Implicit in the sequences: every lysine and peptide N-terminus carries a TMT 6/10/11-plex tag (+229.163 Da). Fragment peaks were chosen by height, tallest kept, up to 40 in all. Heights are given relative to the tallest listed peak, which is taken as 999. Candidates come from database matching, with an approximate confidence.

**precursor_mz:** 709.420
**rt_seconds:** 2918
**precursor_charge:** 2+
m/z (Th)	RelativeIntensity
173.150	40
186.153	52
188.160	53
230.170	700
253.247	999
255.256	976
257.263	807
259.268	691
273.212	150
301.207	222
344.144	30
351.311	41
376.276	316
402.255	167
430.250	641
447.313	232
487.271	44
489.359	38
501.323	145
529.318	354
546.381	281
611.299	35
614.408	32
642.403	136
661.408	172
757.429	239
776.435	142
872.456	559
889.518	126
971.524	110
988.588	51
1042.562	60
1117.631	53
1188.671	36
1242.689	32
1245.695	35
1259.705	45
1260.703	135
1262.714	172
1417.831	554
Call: AEVIDDVAK
Estimated probability: 0.99
Mods: only the fixed ones | Formula: C57[13C]8H110N12[15N]2O20 | Theoretical neutral mass: 1416.8230 Da | Cleavages seen: 8 of 8 | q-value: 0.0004 | Protein match: Cysteine proteinase inhibitor (KIW84_044763, A0A9D4XGY3) | Location: 199-207 | Species: Pisum sativum
Peak assignments: 230.170 = tag ion, 273.212 = a(1), 301.207 = b(1), 344.144 = internal-IDD, 376.276 = y(1), 402.255 = a(2), 430.250 = b(2), 447.313 = y(2), 501.323 = a(3), 529.318 = b(3), 546.381 = y(3), 614.408 = a(4), 642.403 = b(4), 661.408 = y(4), 757.429 = b(5), 776.435 = y(5), 872.456 = b(6), 889.518 = y(6), 971.524 = b(7), 988.588 = y(7), 1042.562 = b(8), 1117.631 = y(8), 1417.831 = prec

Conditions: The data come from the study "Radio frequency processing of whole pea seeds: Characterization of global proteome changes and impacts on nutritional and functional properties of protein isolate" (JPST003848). Taxonomy: Lathyrus oleraceus subsp. oleraceus. Sample conditions: material: seed protein isolate. Digestion was done with trypsin. Analysis was carried out on Q Exactive.